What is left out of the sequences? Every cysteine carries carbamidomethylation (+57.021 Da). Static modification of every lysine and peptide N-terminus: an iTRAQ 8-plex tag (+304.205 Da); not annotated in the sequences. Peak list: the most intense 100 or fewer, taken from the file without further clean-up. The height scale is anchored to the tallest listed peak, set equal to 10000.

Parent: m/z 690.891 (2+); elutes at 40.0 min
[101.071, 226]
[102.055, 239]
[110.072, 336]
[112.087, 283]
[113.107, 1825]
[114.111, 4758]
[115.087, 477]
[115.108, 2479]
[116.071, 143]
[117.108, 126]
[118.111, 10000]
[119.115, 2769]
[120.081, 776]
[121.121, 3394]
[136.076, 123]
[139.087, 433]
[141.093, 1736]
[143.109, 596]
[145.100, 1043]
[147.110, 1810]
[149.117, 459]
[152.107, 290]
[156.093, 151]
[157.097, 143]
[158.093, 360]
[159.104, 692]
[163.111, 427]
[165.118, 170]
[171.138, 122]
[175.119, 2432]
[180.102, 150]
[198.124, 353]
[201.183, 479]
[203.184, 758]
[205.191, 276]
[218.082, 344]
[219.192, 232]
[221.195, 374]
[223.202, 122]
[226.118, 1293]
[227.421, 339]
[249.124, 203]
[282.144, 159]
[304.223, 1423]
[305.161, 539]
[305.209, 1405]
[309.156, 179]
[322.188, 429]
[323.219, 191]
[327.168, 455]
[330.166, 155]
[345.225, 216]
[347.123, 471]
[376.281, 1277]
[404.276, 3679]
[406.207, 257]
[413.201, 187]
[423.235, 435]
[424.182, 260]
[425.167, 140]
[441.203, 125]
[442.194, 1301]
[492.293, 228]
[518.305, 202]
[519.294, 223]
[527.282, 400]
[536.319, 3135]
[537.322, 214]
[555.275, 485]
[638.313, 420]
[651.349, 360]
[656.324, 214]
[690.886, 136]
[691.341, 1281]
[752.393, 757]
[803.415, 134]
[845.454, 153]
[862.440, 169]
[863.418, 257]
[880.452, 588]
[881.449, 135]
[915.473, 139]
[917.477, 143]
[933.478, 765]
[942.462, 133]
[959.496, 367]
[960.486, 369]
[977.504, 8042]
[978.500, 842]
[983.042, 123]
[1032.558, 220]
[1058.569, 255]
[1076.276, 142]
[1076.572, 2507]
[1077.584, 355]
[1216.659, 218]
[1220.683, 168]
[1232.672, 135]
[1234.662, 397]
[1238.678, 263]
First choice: VPQTDLTFR (prob. 99%)
Modifications: only the fixed ones
Formula: C55[13C]7H101N16[15N]O18
Calculated mass: 1379.7716 Da
Matched intensity: 62%
Bond coverage: 8 of 8
Protein: Apolipoprotein B (APOB, A0A452EWI1)
Position in protein: 1259-1267
Taxon: Capra hircus
Measured neutral mass: 1379.767 Da
Matched peaks: imm(Q) at 101.07, imm(R-NH3) at 112.09, reporter ion at 113.11, reporter ion at 114.11, reporter ion at 115.11, reporter ion at 117.11, reporter ion at 118.11, reporter ion at 119.12, reporter ion at 121.12, y1-NH3 at 158.09, y1 at 175.12, int. PQ-CO at 198.12, int. PQ at 226.12, int. TF at 249.12, y2-NH3 at 305.16, int. PQT-H2O at 309.16, y2 at 322.19, int. PQT at 327.17, int. TDL at 330.17, y3-NH3 at 406.21, y3 at 423.24, int. PQTD at 442.19, y4-H2O at 518.31, y4-NH3 at 519.29, y4 at 536.32, y4 iso1 at 537.32, int. PQTDL at 555.28, y5 at 651.35, int. PQTDLT at 656.32, y6 at 752.39, y7-H2O at 862.44, y7-NH3 at 863.42, y7 at 880.45, y7 iso1 at 881.45, y8-H2O at 959.50, y8-NH3 at 960.49, y8 at 977.50, y8 iso1 at 978.50

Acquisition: Organism(s): Capra hircus. Proteins were subjected to digestion with trypsin. The peptides were measured on Q Exactive HF.